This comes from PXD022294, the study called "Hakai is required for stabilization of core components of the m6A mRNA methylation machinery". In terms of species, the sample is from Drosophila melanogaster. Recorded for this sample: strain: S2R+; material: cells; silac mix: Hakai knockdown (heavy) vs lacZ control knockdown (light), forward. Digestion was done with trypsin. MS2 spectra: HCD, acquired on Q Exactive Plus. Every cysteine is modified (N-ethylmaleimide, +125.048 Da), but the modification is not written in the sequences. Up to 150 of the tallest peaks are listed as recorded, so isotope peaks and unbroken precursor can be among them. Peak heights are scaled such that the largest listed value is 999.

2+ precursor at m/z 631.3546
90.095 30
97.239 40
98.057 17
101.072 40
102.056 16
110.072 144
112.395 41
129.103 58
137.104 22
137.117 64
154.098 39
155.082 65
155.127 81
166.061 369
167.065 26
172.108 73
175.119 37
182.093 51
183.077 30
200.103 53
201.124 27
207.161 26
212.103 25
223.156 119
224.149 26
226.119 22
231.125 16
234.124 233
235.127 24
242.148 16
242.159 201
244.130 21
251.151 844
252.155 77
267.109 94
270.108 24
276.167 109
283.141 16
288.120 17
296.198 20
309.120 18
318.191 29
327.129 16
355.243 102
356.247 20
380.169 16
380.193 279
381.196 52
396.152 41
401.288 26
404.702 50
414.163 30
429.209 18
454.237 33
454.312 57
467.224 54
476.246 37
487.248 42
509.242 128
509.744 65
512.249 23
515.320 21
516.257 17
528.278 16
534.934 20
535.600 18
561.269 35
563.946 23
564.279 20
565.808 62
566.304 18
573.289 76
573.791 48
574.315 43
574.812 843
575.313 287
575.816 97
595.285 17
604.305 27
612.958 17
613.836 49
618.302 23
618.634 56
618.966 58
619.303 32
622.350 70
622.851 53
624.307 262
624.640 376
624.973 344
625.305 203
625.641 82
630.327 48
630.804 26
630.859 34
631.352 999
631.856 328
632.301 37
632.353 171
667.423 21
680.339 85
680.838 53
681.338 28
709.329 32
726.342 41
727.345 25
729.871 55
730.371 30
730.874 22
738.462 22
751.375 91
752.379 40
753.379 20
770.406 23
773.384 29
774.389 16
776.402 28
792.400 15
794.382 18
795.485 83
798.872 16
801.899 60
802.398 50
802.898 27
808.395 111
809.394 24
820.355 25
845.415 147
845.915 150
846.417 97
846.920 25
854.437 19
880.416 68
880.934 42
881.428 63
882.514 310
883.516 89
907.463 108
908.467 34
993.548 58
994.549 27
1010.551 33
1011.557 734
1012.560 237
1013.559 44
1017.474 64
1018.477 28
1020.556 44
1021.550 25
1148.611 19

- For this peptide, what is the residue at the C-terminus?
  Lysine (K).

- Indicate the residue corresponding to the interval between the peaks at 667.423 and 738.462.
  The residue matching the gap of 71.039 is alanine (A), residue mass 71.037.

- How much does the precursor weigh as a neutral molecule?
  That works out to 1260.695 Da: (m/z − 1.00728) × 2.

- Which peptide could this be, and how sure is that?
  IHESGANVVLSK(+8.01) (near certain)

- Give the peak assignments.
  102.06 [imm. E], 110.07 [imm. H], 137.12 [y1-H2O], 155.13 [y1], 201.12 [int(LS)], 223.16 [a2], 224.15 [y2-H2O], 242.16 [y2], 251.15 [b2], 252.16 [b2 M+1], 267.11 [int(HE)], 355.24 [y3], 356.25 [y3 M+1], 380.19 [b3], 381.20 [b3 M+1], 404.70 [b8(2+)], 454.24 [b9(2+)], 454.31 [y4], 467.22 [b4], 565.81 [y11-H2O(2+)], 574.81 [y11(2+)], 575.31 [y11(2+) M+1], 575.82 [y11(2+) M+2], 595.29 [b6], 622.35 [parent-H2O(2+)], 622.85 [parent-H2O(2+) M+1], 631.35 [parent(2+)], 631.86 [parent(2+) M+1], 632.35 [parent(2+) M+2], 667.42 [y6], 709.33 [b7], 738.46 [y7], 795.49 [y8], 808.40 [b8], 809.39 [b8 M+1], 882.51 [y9], 883.52 [y9 M+1], 907.46 [b9], 908.47 [b9 M+1], 993.55 [y10-H2O], 994.55 [y10-H2O M+1], 1011.56 [y10], 1012.56 [y10 M+1], 1013.56 [y10 M+2], 1020.56 [b10], 1021.55 [b10 M+1], 1148.61 [y11]

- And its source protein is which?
  T-complex protein 1 subunit eta (CCT7, Q9VHL2), residues 280 to 291.

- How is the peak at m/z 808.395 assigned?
  The m/z 808.395 peak is b8, meaning the first 8 residues (IHESGANV), charge 1+.

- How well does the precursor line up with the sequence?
  A theoretical m/z of 631.3532 puts the error at +2.3 ppm.